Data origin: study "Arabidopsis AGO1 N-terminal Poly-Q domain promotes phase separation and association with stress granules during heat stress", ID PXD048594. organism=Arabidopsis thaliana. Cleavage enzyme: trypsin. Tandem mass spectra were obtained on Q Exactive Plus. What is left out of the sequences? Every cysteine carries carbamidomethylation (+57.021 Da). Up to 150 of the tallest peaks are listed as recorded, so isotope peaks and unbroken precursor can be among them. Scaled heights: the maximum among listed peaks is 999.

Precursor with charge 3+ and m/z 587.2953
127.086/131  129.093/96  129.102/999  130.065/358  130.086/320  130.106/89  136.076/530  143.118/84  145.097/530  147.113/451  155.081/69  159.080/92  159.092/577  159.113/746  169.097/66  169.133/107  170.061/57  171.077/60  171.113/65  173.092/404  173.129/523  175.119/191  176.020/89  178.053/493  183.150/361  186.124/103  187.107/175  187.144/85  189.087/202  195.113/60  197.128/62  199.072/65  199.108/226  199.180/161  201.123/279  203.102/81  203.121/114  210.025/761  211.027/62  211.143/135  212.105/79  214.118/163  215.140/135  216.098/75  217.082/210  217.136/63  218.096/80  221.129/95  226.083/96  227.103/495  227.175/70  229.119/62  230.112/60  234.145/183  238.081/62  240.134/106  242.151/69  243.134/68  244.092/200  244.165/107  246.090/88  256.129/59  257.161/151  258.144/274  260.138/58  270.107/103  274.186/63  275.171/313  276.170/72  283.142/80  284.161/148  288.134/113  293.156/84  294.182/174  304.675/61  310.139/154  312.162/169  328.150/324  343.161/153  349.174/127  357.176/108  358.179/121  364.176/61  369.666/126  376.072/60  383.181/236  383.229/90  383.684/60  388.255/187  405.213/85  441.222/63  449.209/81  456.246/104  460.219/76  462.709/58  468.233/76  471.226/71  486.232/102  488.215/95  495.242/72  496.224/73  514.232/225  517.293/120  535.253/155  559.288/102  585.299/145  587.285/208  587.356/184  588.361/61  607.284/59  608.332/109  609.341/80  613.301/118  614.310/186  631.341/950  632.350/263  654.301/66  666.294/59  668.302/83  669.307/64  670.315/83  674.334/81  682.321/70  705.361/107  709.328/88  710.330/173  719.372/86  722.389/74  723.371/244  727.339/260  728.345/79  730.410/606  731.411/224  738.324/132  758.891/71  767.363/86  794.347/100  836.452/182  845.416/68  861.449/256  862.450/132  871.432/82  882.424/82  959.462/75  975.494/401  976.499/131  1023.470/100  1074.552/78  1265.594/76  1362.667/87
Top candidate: ATPETWVNMVNEIQK
Confidence: secure
Competing matches: none close
Modifications: none
Chemical formula: C77H122N20O25S
Error: +1.7 ppm
Share of listed intensity explained: 38%
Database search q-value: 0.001
Precursor neutral mass: 1758.864 Da
Stretches of unproven order: A1-T2, P3-W6
Assignments: 147.11 is y1 | 275.17 is y2 | 388.26 is y3 | 517.29 is y4 | 631.34 is y5 | 730.41 is y6 | 861.45 is y7 | 975.49 is y8 | 1074.55 is y9 | 173.09 is b2 | 129.10 is y1-H2O | 130.09 is y1-NH3 | 257.16 is y2-H2O | 258.14 is y2-NH3 | 614.31 is y5-NH3 | 155.08 is b2-H2O | 668.30 is b6-H2O | 145.10 is a2 | 242.15 is a3 | 310.14 is TPE-H2O internal | 328.15 is TPE internal | 343.16 is VNE internal | 357.18 is NEI internal | 456.25 is VNEI internal | 514.23 is PETW internal | 613.30 is PETWV internal | 727.34 is PETWVN internal | 159.09 is immonium W | 130.11 is y1-H2O isotope | 632.35 is y5 isotope | 669.31 is b6-H2O isotope | 728.35 is PETWVN internal isotope | 731.41 is y6 isotope | 862.45 is y7 isotope | 976.50 is y8 isotope